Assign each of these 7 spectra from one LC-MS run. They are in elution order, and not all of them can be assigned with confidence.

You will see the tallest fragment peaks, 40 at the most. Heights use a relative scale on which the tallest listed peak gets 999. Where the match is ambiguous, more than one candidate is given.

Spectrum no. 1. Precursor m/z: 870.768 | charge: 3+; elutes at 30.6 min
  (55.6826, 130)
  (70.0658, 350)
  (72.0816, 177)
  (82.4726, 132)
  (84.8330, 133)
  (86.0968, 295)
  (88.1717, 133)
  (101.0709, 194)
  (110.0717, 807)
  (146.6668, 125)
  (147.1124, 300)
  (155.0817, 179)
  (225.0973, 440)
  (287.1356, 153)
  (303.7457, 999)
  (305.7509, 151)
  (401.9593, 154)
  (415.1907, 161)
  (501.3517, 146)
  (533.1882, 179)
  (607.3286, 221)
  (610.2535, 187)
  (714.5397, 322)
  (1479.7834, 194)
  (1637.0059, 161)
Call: unknown

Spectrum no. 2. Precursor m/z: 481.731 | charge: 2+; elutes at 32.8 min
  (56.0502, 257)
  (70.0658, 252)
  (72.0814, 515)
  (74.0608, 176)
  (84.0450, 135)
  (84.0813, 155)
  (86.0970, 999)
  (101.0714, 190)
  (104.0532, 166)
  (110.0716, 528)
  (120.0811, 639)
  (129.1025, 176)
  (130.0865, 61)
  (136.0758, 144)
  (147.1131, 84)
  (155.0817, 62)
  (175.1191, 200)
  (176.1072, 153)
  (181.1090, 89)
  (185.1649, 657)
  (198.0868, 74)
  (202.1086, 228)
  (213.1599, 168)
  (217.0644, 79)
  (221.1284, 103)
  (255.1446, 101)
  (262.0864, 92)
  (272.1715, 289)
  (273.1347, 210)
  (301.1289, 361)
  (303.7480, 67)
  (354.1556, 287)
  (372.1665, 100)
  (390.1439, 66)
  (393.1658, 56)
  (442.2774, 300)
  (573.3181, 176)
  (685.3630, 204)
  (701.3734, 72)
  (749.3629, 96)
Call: M[Oxidation]NQMGLPR
Estimated confidence: leaning, 80%
Alternative assignments: another sequence or form - doubtful, 20%
Fragment assignments: {"imm(L/I)": 86.0970, "y4": 442.2774, "y2": 272.1715, "imm(P)": 70.0658, "y1": 175.1191, "imm(Q)": 101.0714, "y5": 573.3181, "imm(M)": 104.0532, "imm(Q-NH3)": 84.0450, "y2-NH3": 255.1446, "b2": 262.0864, "b2-CH4SO": 198.0868, "y6": 701.3734, "b3": 390.1439}

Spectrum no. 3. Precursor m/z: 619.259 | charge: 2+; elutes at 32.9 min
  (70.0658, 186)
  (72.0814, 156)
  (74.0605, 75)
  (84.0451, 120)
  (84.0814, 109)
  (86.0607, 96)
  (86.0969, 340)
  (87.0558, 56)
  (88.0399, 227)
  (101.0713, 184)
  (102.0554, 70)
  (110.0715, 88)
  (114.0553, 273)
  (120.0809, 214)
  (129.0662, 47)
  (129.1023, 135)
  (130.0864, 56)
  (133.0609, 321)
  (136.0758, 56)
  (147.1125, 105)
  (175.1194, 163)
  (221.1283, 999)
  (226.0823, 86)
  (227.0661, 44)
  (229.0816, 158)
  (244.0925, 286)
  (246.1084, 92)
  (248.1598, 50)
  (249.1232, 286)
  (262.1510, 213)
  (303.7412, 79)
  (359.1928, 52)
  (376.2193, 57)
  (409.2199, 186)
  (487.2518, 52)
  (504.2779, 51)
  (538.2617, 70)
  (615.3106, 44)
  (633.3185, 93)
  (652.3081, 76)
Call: unassigned

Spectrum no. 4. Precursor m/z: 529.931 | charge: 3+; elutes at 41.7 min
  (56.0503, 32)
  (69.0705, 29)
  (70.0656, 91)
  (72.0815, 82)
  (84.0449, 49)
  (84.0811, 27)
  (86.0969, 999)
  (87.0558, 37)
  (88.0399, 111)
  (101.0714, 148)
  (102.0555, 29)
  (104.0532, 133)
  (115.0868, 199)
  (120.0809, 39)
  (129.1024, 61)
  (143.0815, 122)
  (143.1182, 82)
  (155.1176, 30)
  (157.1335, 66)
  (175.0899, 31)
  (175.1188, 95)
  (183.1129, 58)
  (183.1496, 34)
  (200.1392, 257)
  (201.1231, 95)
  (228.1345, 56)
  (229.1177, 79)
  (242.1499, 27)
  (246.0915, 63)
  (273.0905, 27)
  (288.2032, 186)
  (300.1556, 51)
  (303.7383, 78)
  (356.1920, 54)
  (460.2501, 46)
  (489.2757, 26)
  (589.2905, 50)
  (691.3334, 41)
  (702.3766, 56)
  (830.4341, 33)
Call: AAIDAMNPLSDKADR
Estimated confidence: tentative, 45%
Alternative assignments: another sequence or form - tentative, 55%
Fragment assignments: {"imm(L/I)": 86.0969, "int(KA)": 200.1392, "a2": 115.0868, "imm(M)": 104.0532, "b2": 143.0815, "imm(D)": 88.0399, "int(LS)": 201.1231, "y1": 175.1188, "imm(P)": 70.0656, "int(ID)": 229.1177, "int(MN)": 246.0915, "int(LS-H2O)": 183.1129, "int(AID)": 300.1556, "y6": 691.3334, "imm(N)": 87.0558, "imm(K-NH3)": 84.0811, "y4": 489.2757}

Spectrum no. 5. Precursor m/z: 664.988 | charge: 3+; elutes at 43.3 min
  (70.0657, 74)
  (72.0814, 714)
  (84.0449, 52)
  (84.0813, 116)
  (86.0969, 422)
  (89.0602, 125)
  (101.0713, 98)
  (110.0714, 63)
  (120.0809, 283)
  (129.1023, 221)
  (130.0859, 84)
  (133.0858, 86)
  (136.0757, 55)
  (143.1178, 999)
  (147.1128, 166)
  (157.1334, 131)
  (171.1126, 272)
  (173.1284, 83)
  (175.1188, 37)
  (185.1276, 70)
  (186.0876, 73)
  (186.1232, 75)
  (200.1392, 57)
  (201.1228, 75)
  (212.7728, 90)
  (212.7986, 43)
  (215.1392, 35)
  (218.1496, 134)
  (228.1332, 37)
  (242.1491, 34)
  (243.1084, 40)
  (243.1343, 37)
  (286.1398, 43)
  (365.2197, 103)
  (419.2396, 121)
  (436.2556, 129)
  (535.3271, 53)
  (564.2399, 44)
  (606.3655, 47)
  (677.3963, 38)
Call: unknown

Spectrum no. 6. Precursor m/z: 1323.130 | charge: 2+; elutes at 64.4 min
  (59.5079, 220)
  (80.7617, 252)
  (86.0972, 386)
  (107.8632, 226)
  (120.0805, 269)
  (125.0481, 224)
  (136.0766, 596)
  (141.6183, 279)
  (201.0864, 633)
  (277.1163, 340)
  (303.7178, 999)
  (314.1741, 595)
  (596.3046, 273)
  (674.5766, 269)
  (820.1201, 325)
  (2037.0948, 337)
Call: no reliable match

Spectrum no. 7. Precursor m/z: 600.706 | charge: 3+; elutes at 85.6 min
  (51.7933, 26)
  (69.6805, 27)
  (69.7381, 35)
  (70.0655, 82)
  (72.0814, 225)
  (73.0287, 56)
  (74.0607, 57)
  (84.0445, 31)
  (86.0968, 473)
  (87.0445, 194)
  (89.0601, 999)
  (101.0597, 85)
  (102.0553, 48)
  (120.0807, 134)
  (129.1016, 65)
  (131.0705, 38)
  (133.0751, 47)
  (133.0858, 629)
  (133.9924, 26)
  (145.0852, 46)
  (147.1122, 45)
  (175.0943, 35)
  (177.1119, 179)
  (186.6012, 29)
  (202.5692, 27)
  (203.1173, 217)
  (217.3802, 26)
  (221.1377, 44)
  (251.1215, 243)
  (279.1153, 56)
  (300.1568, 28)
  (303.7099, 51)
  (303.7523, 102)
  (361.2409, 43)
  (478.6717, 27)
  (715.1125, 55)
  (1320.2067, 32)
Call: unassigned

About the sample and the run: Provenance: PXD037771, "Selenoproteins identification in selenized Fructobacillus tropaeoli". Species sampled: Fructobacillus tropaeoli. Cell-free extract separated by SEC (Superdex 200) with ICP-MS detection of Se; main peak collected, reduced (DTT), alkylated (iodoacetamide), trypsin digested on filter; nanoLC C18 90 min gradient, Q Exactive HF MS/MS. Recorded for this sample: strain: CRL 2034; material: cell-free extract; medium: MRSf; time: 24 h growth; extract: size-exclusion chromatography selenium peak fraction, trypsin digest. enzyme=trypsin. Run on Q Exactive HF, fragmented with HCD.